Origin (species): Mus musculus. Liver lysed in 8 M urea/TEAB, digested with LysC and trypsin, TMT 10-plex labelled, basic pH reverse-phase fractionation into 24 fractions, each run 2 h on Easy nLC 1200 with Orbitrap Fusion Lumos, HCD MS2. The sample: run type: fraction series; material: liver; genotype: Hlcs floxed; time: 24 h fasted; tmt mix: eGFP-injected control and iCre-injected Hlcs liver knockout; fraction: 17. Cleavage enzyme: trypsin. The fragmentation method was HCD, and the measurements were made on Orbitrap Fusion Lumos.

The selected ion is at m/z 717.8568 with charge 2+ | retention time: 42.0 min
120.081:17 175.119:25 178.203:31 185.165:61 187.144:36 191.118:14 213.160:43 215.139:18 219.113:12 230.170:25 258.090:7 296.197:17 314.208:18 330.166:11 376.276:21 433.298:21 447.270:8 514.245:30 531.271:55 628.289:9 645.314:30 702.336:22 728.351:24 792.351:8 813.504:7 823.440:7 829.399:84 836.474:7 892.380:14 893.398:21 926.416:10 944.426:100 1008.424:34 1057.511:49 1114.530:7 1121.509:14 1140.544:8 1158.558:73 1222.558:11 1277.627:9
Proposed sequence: VLTLDTM(+15.99)NPC(+57.02)VR
Reliability: near certain, 99%
Mods: oxidation on M7 and carbamidomethylation on C10; Formula: C59H103N17O20S2; Theoretical neutral mass: 1433.7007 Da; Error: -1.1 ppm; Backbone bonds with an ion: 8 of 11; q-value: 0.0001; Protein match: Alanine aminotransferase 1 (Gpt, Q8QZR5); Protein positions: 20-31; Protein's organism: Mus musculus; Order taken from the database: V1-L2, P9-V11
Explained peaks: 175.119 (y1+), 185.165 (a2+), 213.160 (b2+), 296.197 (b3-H2O+), 314.208 (b3+), 330.166 (int. TLD), 514.245 (y4-NH3+), 531.271 (y4+), 628.289 (y5-NH3+), 645.314 (y5+), 728.351 (y6-CH4SO+), 792.351 (y6+), 829.399 (y7-CH4SO+), 893.398 (y7+), 944.426 (y8-CH4SO+), 1008.424 (y8+), 1057.511 (y9-CH4SO+), 1121.509 (y9+), 1158.558 (y10-CH4SO+), 1222.558 (y10+)